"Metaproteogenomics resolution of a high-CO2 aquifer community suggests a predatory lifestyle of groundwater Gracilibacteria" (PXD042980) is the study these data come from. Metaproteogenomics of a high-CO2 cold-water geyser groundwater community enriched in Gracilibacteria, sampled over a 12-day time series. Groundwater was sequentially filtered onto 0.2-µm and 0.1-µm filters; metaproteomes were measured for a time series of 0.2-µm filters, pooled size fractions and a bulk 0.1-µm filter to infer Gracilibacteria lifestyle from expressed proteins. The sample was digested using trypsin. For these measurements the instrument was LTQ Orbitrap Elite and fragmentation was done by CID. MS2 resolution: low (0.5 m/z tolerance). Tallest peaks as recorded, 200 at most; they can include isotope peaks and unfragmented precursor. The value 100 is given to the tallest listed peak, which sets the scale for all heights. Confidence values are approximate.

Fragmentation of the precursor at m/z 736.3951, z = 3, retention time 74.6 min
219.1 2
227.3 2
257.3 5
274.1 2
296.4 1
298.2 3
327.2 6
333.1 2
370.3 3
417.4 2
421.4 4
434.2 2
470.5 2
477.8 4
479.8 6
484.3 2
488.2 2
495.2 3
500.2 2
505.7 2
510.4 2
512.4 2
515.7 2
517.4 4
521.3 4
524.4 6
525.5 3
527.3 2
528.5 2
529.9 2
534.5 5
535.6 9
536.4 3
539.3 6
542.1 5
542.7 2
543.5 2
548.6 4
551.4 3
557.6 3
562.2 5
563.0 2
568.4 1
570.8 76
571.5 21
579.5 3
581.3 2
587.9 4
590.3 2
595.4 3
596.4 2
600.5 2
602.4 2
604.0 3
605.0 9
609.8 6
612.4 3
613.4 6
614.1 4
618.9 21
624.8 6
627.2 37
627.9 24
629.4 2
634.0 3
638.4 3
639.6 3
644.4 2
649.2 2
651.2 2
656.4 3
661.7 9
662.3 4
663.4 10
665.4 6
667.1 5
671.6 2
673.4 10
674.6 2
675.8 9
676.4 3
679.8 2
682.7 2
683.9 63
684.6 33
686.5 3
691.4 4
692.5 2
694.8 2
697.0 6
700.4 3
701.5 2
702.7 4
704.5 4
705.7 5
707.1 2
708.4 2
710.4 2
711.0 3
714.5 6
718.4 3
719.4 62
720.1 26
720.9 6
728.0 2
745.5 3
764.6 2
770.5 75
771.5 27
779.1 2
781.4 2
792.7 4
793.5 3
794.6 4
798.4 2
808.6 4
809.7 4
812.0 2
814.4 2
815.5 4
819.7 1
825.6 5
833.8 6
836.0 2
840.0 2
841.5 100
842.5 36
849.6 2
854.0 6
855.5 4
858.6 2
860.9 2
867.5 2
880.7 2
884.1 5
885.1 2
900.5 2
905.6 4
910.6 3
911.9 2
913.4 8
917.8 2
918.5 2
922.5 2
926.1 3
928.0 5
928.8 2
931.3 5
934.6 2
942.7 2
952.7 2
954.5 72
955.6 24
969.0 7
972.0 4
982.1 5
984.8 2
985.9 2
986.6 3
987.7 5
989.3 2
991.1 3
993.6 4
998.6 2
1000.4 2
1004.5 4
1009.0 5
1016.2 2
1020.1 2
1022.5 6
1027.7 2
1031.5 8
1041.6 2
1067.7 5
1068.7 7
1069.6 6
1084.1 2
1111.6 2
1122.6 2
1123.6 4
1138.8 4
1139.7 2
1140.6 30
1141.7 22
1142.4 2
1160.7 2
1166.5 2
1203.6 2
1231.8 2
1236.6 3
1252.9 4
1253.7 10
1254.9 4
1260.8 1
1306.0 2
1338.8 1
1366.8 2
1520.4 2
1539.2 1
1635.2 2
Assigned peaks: 570.8 b12^2, 627.2 y11^2 or b13^2, 673.4 y19-18^3, 683.9 y12^2, 719.4 y13^2, 770.5 b8, 771.5 b8 13C, 841.5 b9, 842.5 b9 13C, 954.5 y8, 955.6 y8 13C, 1031.5 b20^2, 1140.6 b12, 1141.7 b12 13C, 1253.7 b13 or y11
Peptide call: NGQAGITKALVSITFDNSDKK (leaning)
Observed mass: 2206.163 Da